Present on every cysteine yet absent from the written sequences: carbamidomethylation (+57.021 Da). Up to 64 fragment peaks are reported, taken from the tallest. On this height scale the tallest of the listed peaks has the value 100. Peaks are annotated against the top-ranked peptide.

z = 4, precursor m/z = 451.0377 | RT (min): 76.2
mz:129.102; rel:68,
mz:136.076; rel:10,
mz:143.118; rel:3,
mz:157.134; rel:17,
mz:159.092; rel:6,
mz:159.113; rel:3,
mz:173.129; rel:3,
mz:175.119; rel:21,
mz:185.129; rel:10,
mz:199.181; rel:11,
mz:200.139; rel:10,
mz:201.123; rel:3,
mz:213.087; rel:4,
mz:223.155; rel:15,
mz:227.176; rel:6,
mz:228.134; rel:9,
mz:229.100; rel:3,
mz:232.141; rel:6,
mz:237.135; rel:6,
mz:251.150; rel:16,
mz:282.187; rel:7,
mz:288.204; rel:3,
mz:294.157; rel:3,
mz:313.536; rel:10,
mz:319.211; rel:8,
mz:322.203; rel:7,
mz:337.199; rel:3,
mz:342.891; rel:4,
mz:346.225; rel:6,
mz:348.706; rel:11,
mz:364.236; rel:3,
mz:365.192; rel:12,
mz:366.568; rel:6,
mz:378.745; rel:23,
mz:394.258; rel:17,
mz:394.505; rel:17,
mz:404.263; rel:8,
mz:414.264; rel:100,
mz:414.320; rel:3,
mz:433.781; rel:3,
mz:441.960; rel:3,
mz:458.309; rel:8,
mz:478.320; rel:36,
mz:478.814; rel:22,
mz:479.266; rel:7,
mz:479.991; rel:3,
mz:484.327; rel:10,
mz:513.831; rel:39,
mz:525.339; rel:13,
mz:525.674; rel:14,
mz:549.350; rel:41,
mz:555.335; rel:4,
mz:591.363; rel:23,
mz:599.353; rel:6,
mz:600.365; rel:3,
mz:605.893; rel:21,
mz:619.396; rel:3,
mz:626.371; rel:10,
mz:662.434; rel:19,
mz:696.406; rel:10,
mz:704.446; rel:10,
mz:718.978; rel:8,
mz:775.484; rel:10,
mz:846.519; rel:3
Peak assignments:
* 175.119 = y1+ +R
* 232.141 = y2+ +G
* 322.203 = y6++
* 378.745 = y7++ +L
* 414.264 = y8++ +A
* 319.211 = y9+++ +K
* 513.831 = y10++ +A
* 342.891 = y10+++
* 549.350 = y11++ +A
* 366.568 = y11+++
* 605.893 = y12++ +L
* 404.263 = y12+++
* 662.434 = y13++ +L
* 441.960 = y13+++
* 718.978 = y14++ +L
* 525.339 = y15+++ +H
* 394.258 = y15++++
* 228.134 = b3+ +AGV
* 365.192 = b4+ +H
* 591.363 = b6+ +LL
* 704.446 = b7+ +L
* 775.484 = b8+ +A
* 846.519 = b9+ +A
* 555.335 = y5-NH3+
* 626.371 = y6-NH3+
* 200.139 = a3+
* 337.199 = a4+
* 157.134 = internal LA-CO
* 185.129 = internal LA
* 199.181 = internal LL-CO
* 223.155 = internal HL-CO
* 227.176 = internal LL
* 237.135 = internal VH
* 251.150 = internal HL
* 294.157 = internal GVH
* 364.236 = internal HLL
* 394.505 = y15++++ isotope
* 525.674 = y15+++ isotope
Sequence: AGVHLLLAAKALAALRGR, 0.99
Modifications: none; Calculated mass: 1800.1210 Da; Error: +0.4 ppm; Explained intensity: 69%; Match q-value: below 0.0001; From protein: Transcriptional regulator (MXAN_2475, Q1D9H8); Species: Myxococcus xanthus; Measured neutral mass: 1800.122 Da

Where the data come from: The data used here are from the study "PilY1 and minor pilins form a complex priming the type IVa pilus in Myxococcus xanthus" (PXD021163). Taxonomy: Myxococcus xanthus DK 1622. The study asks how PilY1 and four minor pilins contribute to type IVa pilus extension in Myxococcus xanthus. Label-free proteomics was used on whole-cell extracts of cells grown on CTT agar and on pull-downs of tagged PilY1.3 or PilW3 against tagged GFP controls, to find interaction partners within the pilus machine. Sample details: strain: DK1622 derivative. Protease: trypsin. The measurements were made on Q Exactive.